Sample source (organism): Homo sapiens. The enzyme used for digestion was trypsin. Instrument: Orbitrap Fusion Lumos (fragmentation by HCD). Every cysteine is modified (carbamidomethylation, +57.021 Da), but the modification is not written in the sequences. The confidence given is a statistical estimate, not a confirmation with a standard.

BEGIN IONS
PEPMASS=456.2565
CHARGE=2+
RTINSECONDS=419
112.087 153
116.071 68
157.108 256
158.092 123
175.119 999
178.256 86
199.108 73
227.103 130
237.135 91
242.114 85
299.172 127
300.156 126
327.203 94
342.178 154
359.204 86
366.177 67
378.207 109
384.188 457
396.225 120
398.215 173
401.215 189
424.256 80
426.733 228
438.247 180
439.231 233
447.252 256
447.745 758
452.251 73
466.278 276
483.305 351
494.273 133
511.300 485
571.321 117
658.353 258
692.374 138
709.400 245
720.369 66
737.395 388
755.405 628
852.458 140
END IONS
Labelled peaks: none made
Putative IDs: not identified